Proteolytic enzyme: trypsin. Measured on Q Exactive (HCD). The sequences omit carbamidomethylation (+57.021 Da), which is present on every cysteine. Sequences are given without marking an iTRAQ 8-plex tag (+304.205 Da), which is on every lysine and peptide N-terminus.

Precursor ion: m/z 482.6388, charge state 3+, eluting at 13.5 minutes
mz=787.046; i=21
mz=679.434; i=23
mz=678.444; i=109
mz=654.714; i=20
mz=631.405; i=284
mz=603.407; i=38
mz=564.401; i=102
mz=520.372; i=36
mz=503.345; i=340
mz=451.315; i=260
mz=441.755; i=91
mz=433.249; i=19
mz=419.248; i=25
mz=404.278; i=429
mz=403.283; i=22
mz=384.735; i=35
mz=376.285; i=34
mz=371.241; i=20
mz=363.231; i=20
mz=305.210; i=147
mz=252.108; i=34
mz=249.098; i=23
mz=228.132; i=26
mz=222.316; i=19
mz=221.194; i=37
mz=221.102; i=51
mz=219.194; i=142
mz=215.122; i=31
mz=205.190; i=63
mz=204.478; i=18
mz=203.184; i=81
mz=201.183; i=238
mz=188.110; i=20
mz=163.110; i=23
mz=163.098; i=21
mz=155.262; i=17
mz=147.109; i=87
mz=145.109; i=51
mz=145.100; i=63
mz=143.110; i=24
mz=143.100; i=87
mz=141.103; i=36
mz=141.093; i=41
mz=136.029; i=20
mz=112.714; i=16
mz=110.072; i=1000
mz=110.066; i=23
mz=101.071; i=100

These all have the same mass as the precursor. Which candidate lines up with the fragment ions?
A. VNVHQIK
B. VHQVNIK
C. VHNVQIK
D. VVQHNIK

D fits best. Matched b and y ions: 4 for A, 6 for B, 4 for C and 8 for D.

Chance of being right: 95%
What each peak is: immonium Q at 101.071, immonium H at 110.072, internal VQ at 228.132, internal HN at 252.108, tag ion at 305.210, a_1 at 376.285, b_4(2+) at 384.735, b_1 at 404.278, b_5(2+) at 441.755, y_1 at 451.315, b_2 at 503.345, y_2 at 564.401, a_3 at 603.407, b_3 at 631.405, y_3 at 678.444